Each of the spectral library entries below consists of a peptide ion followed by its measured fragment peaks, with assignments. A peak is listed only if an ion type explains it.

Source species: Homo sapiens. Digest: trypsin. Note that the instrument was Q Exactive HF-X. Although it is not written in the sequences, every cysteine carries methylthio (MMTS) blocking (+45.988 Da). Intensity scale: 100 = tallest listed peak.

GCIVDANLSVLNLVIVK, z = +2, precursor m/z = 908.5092
147.113 32 y1
246.182 43 y2
320.112 27 b3
359.267 65 y3
458.330 15 y4
605.251 25 b6
685.462 37 y6
702.264 23 b7-NH3
798.548 39 y7
815.339 27 b8-NH3
832.368 53 b8
897.620 23 y8
900.005 32 parent-NH3++
984.646 100 y9
1097.746 22 y10
1211.781 27 y11
1457.724 25 b14
Probability correct: 0.99

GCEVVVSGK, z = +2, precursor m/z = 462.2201
102.055 27 immonium E
129.102 91 y1-H2O
130.086 33 y1-NH3
147.113 54 y1
179.030 61 a2
186.124 11 y2-H2O
187.108 32 y2-NH3
204.134 42 y2
207.026 48 b2
291.166 100 y3
336.067 11 b3
390.236 45 y4
489.304 28 y5
Probability correct: 0.99